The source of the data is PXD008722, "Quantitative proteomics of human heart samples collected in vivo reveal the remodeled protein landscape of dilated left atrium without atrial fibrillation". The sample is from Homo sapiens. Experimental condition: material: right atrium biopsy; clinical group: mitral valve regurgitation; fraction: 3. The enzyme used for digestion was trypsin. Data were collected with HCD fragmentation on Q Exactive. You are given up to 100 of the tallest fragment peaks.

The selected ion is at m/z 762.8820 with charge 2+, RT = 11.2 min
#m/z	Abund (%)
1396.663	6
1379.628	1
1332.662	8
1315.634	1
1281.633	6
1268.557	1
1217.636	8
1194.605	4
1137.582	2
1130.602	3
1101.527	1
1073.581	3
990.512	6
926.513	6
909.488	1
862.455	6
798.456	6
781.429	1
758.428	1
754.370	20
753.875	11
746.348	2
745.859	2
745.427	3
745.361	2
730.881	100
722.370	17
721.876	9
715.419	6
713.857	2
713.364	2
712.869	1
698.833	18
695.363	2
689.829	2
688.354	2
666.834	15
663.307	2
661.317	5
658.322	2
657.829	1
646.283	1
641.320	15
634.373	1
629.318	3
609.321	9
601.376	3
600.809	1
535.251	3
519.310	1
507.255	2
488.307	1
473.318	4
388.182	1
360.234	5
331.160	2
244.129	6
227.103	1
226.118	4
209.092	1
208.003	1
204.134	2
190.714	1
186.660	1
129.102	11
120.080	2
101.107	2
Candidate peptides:
1. KDSGFQM(+15.99)NQLRGK - 99%
PTMs: oxidation on M7 | Elemental formula: C63H105N21O21S | Theoretical neutral mass: 1523.7515 Da | Share of listed intensity explained: 83% | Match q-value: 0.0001 | Protein match: Serotransferrin (TF, P02787) | Species: Homo sapiens | Measured neutral mass: 1523.749 Da | Residues the ladder does not order: none
Explained peaks:
precursor-CH4SO²⁺: 730.881
precursor-NH3²⁺: 754.370
y12²⁺: 698.833
y11²⁺: 641.320
y12-CH4SO²⁺: 666.834
y1-H2O: 129.102
precursor-H2O²⁺: 753.875
y11-CH4SO²⁺: 609.321
y11-CH4SO: 1217.636
y12-CH4SO: 1332.662
y8-CH4SO: 926.513
y7-CH4SO: 798.456
y12: 1396.663
y6: 715.419
y11: 1281.633
y7: 862.455
y8: 990.512
b2: 244.129
b11²⁺: 661.317
y3: 360.234
y10: 1194.605
b2-H2O: 226.118
y4: 473.318
b5: 535.251
y10-CH4SO: 1130.602
y9-CH4SO: 1073.581
y5: 601.376
b12²⁺: 689.829
b3: 331.160
a5: 507.255
y2: 204.134
b7-CH4SO: 746.348
y9: 1137.582
F immonium: 120.080
a1: 101.107
b6: 663.307
b2-NH3: 227.103
b4: 388.182
y12-NH3: 1379.628
b6-NH3: 646.283
b10-CH4SO: 1101.527